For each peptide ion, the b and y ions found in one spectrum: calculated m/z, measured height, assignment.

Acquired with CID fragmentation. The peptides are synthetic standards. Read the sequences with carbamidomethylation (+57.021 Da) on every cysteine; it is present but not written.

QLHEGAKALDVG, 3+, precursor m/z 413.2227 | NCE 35
175.11 58 y2
242.15 12 b2
301.68 12 y6²⁺
365.71 23 y8²⁺
379.21 918 b3
382.71 871 b7²⁺
430.23 23 y9²⁺
474.77 93 b9²⁺
498.76 209 y10²⁺
508.25 12 b4
532.28 871 b10²⁺
555.30 23 y11²⁺
565.27 12 b5
581.81 999 b11²⁺
602.35 23 y6

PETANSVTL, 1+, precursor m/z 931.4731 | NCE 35
328.15 392 b3
399.19 176 b4
513.23 823 b5
533.29 98 y5
600.26 333 b6
604.33 98 y6
699.33 999 b7
705.38 176 y7
800.38 783 b8
834.42 39 y8

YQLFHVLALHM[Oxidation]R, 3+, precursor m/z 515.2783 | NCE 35
175.12 20 y1
230.11 20 y3²⁺
286.65 20 y4²⁺
292.13 310 b2
322.15 60 y2
345.17 10 b5²⁺
378.71 30 y6²⁺
394.71 50 b6²⁺
405.21 60 b3
428.25 30 y7²⁺
451.25 20 b7²⁺
459.21 110 y3
486.77 40 b8²⁺
496.78 190 y8²⁺
570.31 350 y9²⁺
572.30 70 y4
611.84 30 b10²⁺
626.85 999 y10²⁺
643.33 100 y5
689.34 40 b5
690.88 140 y11²⁺
756.42 70 y6
788.41 30 b6
855.49 30 y7
972.53 30 b8

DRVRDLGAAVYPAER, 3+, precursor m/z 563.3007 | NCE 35
175.12 167 y1
236.63 83 y4²⁺
264.16 291 b4²⁺
272.14 83 b2
318.16 42 y5²⁺
321.67 916 b5²⁺
375.20 83 y3
406.72 83 b7²⁺
442.24 125 b8²⁺
472.25 625 y4
477.76 250 b9²⁺
527.30 250 b4
608.83 541 b11²⁺
635.31 500 y5
642.33 42 b5
657.35 83 b12²⁺
692.87 333 b13²⁺
708.88 291 y13²⁺
734.38 208 y6
757.39 999 b14²⁺
805.42 125 y7
933.48 83 y9
1046.56 416 y10

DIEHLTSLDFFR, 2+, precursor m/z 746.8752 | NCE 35
322.19 20 y2
469.26 300 y3
495.22 290 b4
568.30 420 y9²⁺
584.28 140 y4
608.30 360 b5
632.82 190 y10²⁺
689.36 110 y11²⁺
697.37 100 y5
709.35 150 b6
784.40 300 y6
796.38 40 b7
885.45 999 y7
909.47 40 b8
998.53 490 y8
1024.49 180 b9
1135.59 120 y9
1171.56 30 b10
1264.63 40 y10
1318.63 30 b11

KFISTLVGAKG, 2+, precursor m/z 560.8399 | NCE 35
204.13 97 y2
216.13 16 y5²⁺
275.17 32 y3
276.17 97 b2
323.20 32 y7²⁺
332.19 161 y4
389.25 129 b3
395.25 16 b7²⁺
423.26 32 y9²⁺
431.26 161 y5
459.28 81 b9²⁺
476.29 113 b4
496.79 48 y10²⁺
523.32 193 b10²⁺
544.35 193 y6
577.33 48 b5
645.39 113 y7
690.42 113 b6
732.43 516 y8
789.49 258 b7
845.51 774 y9
846.51 435 b8
917.55 548 b9
992.58 999 y10

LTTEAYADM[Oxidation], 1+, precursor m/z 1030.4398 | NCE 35
352.12 60 y3
445.23 20 b4
515.18 410 y4
516.27 60 b5
586.22 220 y5
679.33 380 b6
715.26 80 y6
750.37 300 b7
816.31 260 y7
865.39 999 b8
917.36 20 y8

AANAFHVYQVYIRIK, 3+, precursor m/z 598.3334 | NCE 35
257.12 40 b3
328.16 40 b4
346.73 60 y5²⁺
396.26 20 y6²⁺
416.30 60 y3
460.29 20 y7²⁺
475.23 30 b5
501.74 130 b9²⁺
529.38 140 y4
541.82 90 y8²⁺
551.28 549 b10²⁺
591.36 30 y9²⁺
612.29 10 b6
632.81 10 b11²⁺
659.89 300 y10²⁺
692.45 310 y5
711.36 40 b7
733.42 440 y11²⁺
767.40 60 b13²⁺
768.94 360 y12²⁺
791.51 140 y6
823.94 60 b14²⁺
825.96 999 y13²⁺
861.48 90 y14²⁺
874.42 30 b8
919.57 30 y7
1002.48 110 b9
1082.64 10 y8
1101.55 40 b10

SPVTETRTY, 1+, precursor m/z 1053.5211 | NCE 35
385.21 30 b4
439.23 40 y3
514.25 70 b5
540.28 999 y4
615.30 70 b6
669.32 40 y5
770.37 120 y6
771.40 529 b7
869.44 220 y7
872.45 250 b8
966.49 50 y8

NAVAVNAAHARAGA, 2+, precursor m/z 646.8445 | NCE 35
186.09 20 b2
285.16 370 b3
356.19 240 b4
419.72 40 y9²⁺
424.72 40 b9²⁺
445.25 390 y5
455.26 100 b5
460.24 20 b10²⁺
469.25 90 y10²⁺
504.77 340 y11²⁺
538.29 290 b11²⁺
554.30 609 y12²⁺
569.30 30 b6
573.81 20 b12²⁺
582.31 460 y6
589.82 70 y13²⁺
602.32 999 b13²⁺
640.34 20 b7
653.35 250 y7
711.38 60 b8
724.38 260 y8
838.43 789 y9
848.44 270 b9
919.47 20 b10
937.50 440 y10
1008.53 639 y11
1107.60 70 y12

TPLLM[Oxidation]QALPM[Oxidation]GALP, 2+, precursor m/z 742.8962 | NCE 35
229.15 67 y2
504.25 732 y5
572.31 133 b5
601.30 466 y6
700.37 67 b6
714.39 999 y7
771.41 67 b7
884.49 932 b8
913.48 133 y9
981.54 799 b9
1128.58 67 b10
1256.64 666 b12
1369.72 466 b13

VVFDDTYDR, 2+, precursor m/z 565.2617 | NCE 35
199.14 180 b2
346.21 30 b3
453.21 30 y3
461.24 30 b4
466.19 210 y7²⁺
515.73 20 y8²⁺
554.26 40 y4
576.27 10 b5
669.28 70 y5
677.31 10 b6
784.31 140 y6
931.38 999 y7
955.40 10 b8
1030.45 20 y8

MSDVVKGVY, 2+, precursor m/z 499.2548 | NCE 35
182.08 450 y1
219.08 210 b2
281.15 10 y2
334.11 190 b3
338.17 30 y3
390.22 10 y7²⁺
408.72 60 b8²⁺
433.18 260 b4
433.73 50 y8²⁺
466.27 240 y4
532.24 150 b5
565.33 629 y5
660.34 40 b6
664.40 190 y6
717.36 40 b7
779.43 599 y7
816.43 999 b8
866.46 390 y8